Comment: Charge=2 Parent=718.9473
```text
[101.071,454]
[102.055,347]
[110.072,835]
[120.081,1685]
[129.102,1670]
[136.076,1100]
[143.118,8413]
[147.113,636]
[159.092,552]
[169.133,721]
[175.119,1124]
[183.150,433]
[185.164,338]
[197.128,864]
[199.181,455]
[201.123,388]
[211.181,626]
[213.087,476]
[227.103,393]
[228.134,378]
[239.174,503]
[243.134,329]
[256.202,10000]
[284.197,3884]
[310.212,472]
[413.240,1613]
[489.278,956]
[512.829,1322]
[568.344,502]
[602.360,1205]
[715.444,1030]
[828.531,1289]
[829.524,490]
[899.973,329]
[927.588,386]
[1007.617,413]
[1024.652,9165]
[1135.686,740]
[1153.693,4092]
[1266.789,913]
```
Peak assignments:
102.055: imm. E
143.118: a1
169.133: int. PV-CO
175.119: y1
197.128: int. PV
227.103: int. EP
243.134: int. LE
256.202: a2
284.197: b2
310.212: int. PVL
413.240: b3
489.278: y4
512.829: y9^2
568.344: y10-H2O^2
602.360: y5
715.444: y6
828.531: y7
1007.617: y9-NH3
1024.652: y9
1135.686: y10-H2O
1153.693: y10
1266.789: y11
Proposed peptide: (cam)-LLEPVLLLGKER
Certainty: moderate
Other contenders: none found

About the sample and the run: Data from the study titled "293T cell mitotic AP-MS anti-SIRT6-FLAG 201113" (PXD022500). The origin of the sample is Homo sapiens. Proteins were subjected to digestion with trypsin. The fragmentation method was HCD, and the measurements were made on Q Exactive HF.